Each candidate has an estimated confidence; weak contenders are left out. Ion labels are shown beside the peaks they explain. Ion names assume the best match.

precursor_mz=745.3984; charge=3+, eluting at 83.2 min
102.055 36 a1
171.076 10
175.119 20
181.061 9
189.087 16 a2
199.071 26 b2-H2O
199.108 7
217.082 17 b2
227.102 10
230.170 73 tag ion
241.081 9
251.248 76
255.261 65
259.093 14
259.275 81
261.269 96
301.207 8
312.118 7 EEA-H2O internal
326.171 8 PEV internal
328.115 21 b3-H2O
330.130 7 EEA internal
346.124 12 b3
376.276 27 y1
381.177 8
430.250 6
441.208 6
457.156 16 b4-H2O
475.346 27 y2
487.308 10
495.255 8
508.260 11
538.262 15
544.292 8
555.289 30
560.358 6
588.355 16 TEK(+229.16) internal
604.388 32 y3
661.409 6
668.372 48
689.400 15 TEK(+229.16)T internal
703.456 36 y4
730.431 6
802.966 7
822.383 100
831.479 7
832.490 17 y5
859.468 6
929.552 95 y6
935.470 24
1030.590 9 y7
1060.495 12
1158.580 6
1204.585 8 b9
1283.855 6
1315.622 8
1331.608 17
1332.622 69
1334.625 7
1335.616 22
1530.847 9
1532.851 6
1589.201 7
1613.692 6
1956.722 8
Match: ESEEAATEK(+229.16)TPEVEVK(+229.16)
Match confidence: 99%
Molecular formula: C90[13C]8H162N20[15N]2O36 | Mass error: +0.1 ppm | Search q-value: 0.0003 | From protein: Endonuclease/exonuclease/phosphatase domain-containing protein (MGAL_10B017030, A0A8B6C964) | Location: 247-262 | Organism: Mytilus galloprovincialis

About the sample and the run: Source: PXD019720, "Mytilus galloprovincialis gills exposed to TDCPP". The sample was obtained from Mytilus galloprovincialis. Experimental condition: run type: fraction series; material: gills; mixed conditions: control, solvent control (acetone) and TDCPP 10 µg/L at 7 and 28 days; extract: high pH reversed-phase peptide fraction; fraction: fraction 1. Proteins were subjected to digestion with trypsin. Instrument of acquisition: LTQ Orbitrap Elite.